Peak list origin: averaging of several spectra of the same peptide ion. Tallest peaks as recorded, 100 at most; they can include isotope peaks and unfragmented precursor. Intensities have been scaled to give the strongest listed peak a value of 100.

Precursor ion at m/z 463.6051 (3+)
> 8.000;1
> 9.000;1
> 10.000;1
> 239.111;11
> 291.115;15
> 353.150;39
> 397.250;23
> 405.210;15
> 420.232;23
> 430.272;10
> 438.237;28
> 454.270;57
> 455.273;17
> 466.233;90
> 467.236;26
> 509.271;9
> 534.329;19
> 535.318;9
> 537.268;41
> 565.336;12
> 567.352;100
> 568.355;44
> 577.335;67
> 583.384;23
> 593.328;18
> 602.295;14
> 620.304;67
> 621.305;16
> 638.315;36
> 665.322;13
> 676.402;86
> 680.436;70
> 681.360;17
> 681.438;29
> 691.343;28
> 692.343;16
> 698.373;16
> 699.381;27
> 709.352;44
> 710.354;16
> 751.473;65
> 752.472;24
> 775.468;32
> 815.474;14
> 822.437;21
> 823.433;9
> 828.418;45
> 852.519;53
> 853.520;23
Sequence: HTNIATALLGHIK
Probability correct: 0.99
Elemental formula: C62H105N19O17
Theoretical neutral mass: 1387.7936 Da
Residues the ladder does not order: H1-T2, H11-K13
Ions assigned:
b2	239.111
b3	353.150
y3	397.250
a4	438.237
y4	454.270
y4 iso1	455.273
b4	466.233
b4 iso1	467.236
a5	509.271
b5	537.268
y5	567.352
y5 iso1	568.355
b6-H2O	620.304
b6-H2O iso1	621.305
b6	638.315
y6	680.436
a7	681.360
y6 iso1	681.438
b7-H2O	691.343
b7-H2O iso1	692.343
b7	709.352
b7 iso1	710.354
y7	751.473
y7 iso1	752.472
b8	822.437
b8 iso1	823.433
y8	852.519
y8 iso1	853.520

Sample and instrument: Organism: Zea mays. How were the ions fragmented? By CID.